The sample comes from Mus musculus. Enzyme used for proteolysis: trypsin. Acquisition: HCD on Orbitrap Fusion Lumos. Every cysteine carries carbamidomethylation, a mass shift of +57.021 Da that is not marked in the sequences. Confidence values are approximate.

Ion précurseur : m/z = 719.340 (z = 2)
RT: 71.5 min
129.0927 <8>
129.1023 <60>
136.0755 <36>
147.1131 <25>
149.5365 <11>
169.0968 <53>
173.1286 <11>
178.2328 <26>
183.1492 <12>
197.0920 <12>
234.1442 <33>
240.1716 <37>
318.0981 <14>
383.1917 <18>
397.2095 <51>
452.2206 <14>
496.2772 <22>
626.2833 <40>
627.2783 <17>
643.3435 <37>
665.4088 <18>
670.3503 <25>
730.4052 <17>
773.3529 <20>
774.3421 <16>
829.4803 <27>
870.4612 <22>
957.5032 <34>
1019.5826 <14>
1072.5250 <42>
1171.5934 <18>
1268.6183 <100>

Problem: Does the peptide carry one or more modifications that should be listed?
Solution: Yes (phosphorylation on S2).

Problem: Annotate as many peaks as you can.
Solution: y1-H2O = 129.1023 | immonium Y = 136.0755 | y1 = 147.1131 | b2-H3PO4 = 169.0968 | y2 = 234.1442 | b4-H3PO4 = 383.1917 | y3 = 397.2095 | y4 = 496.2772 | y5 = 643.3435 | parent-H3PO4++ = 670.3503 | y7 = 870.4612 | y8 = 957.5032 | y9 = 1072.5250 | y10 = 1171.5934

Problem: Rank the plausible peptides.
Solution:
  VS[Phospho]VDSNLFVYSK 0.99

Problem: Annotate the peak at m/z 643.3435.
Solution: It is y5 at m/z 643.3435: the last 5 residues (FVYSK), charge 1+.

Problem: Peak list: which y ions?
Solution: y1, y2, y3, y4, y5, y7, y8, y9 and y10.